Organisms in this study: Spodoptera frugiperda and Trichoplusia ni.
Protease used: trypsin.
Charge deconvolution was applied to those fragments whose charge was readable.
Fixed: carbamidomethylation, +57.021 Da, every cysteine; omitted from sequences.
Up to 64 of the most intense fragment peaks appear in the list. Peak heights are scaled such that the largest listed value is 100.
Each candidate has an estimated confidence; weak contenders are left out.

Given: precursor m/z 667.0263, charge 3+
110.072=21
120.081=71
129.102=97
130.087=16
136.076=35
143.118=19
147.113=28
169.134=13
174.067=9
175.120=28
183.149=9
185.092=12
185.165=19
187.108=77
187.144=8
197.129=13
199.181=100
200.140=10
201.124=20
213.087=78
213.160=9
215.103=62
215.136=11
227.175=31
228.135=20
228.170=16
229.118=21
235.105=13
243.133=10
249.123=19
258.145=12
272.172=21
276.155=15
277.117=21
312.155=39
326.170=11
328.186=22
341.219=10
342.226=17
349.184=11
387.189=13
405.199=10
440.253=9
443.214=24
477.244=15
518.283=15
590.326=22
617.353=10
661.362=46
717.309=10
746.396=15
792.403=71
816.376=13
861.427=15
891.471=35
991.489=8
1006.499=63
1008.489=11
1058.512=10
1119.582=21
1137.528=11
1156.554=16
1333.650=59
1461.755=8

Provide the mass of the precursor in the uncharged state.
With 1.00728 as the proton mass, (m/z − 1.00728) × 3 = 1998.057 Da.

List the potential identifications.
IIPDVKPVEFDEVIEEK [near certain, 99%]

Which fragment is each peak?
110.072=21 [?]
120.081=71 [imm. F]
129.102=97 [y1-H2O]
130.087=16 [y1-NH3]
136.076=35 [?]
143.118=19 [?]
147.113=28 [y1]
169.134=13 [?]
174.067=9 [?]
175.120=28 [?]
183.149=9 [?]
185.092=12 [?]
185.165=19 [?]
187.108=77 [?]
187.144=8 [?]
197.129=13 [?]
199.181=100 [a2]
200.140=10 [?]
201.124=20 [?]
213.087=78 [?]
213.160=9 [?]
215.103=62 [?]
215.136=11 [?]
227.175=31 [b2]
228.135=20 [?]
228.170=16 [?]
229.118=21 [?]
235.105=13 [?]
243.133=10 [?]
249.123=19 [?]
258.145=12 [y2-H2O]
272.172=21 [?]
276.155=15 [y2]
277.117=21 [?]
312.155=39 [int. PDV]
326.170=11 [int. IPD]
328.186=22 [?]
341.219=10 [?]
342.226=17 [?]
349.184=11 [?]
387.189=13 [y3-H2O]
405.199=10 [y3]
440.253=9 [int. PDVK]
443.214=24 [?]
477.244=15 [?]
518.283=15 [y4]
590.326=22 [?]
617.353=10 [y5]
661.362=46 [prec-NH3^3]
717.309=10 [int. PVEFDE]
746.396=15 [y6]
792.403=71 [?]
816.376=13 [?]
861.427=15 [y7]
891.471=35 [?]
991.489=8 [?]
1006.499=63 [?]
1008.489=11 [y8]
1058.512=10 [?]
1119.582=21 [?]
1137.528=11 [y9]
1156.554=16 [?]
1333.650=59 [y11]
1461.755=8 [y12]

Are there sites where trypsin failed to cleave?
There are none.

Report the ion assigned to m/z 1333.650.
At m/z 1333.650: y11, corresponding to the last 11 residues (PVEFDEVIEEK), charge 1+.

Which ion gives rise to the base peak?
What appears at m/z 199.181 is a2, namely the first 2 residues (II), charge 1+, minus CO.